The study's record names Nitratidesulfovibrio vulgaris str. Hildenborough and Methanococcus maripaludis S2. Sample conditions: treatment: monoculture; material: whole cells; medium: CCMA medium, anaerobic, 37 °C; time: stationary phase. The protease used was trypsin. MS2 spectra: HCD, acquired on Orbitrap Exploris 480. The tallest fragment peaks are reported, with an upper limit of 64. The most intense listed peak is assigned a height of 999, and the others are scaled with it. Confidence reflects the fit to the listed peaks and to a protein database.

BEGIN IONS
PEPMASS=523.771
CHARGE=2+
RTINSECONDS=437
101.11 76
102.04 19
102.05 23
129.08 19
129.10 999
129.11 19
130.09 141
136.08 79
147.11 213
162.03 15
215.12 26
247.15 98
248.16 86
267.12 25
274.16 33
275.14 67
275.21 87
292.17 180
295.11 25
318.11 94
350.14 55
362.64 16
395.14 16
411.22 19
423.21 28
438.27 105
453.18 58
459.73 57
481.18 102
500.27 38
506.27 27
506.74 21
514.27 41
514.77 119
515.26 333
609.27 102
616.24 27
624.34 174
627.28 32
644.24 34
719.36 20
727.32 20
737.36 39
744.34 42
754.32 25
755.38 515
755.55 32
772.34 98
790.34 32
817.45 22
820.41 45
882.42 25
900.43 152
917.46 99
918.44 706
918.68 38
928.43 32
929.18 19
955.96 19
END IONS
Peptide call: KYMGEYKK
Confidence: 0.99
Mods: none
Calculated monoisotopic mass: 1045.5267 Da
Intensity explained: 82%
Species: Methanococcus maripaludis
Neutral mass: 1045.527 Da
Stretches of unproven order: G4-E5
Fragment assignments: 147.11 is y(1), 275.21 is y(2), 438.27 is y(3), 624.34 is y(5), 755.38 is y(6), 918.44 is y(7), 459.73 is y(7)^2, 292.17 is b(2), 423.21 is b(3), 609.27 is b(5), 772.34 is b(6), 900.43 is b(7), 129.10 is y(1)-H2O, 130.09 is y(1)-NH3, 274.16 is b(2)-H2O, 275.14 is b(2)-NH3, 754.32 is b(6)-H2O, 882.42 is b(7)-H2O, 101.11 is a(1), 744.34 is a(6), 514.77 is precursor-H2O^2, 515.26 is precursor-NH3^2, 267.12 is int YM-CO, 295.11 is int YM, 318.11 is int MGE, 350.14 is int GEY, 481.18 is int YMGE, 136.08 is Y immonium